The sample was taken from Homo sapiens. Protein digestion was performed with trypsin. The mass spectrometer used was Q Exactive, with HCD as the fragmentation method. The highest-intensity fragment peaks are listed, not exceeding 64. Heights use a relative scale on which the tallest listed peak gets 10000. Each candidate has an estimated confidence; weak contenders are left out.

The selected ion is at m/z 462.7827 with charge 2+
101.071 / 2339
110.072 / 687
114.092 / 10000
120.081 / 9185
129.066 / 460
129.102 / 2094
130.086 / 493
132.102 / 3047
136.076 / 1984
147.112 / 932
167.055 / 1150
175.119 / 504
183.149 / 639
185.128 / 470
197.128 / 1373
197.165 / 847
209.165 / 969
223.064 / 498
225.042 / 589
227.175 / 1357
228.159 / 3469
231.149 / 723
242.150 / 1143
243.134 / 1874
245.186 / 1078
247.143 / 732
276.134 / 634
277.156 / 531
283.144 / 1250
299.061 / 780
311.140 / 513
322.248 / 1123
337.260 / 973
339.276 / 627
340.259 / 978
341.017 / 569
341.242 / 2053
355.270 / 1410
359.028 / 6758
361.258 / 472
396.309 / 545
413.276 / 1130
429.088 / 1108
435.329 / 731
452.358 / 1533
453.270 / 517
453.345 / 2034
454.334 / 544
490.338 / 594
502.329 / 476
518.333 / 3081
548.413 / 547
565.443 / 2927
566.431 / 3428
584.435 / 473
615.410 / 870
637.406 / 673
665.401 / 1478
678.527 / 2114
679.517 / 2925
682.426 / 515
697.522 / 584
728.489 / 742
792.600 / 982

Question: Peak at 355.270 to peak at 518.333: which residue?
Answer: Gap: 163.063 | Match: tyrosine (Y) | Residue mass: 163.063

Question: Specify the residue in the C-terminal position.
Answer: The residue is leucine or isoleucine (L/I).

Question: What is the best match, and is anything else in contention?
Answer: KLIYFQL (prob. 0.95)

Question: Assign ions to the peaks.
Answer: y1+ 132.102, b3+ 355.270, b4+ 518.333, b5+ 665.401, y1-H2O+ 114.092, y2-H2O+ 242.150, y2-NH3+ 243.134, b3-H2O+ 337.260, a4+ 490.338, a5+ 637.406, imm. Q 101.071, imm. F 120.081, imm. Y 136.076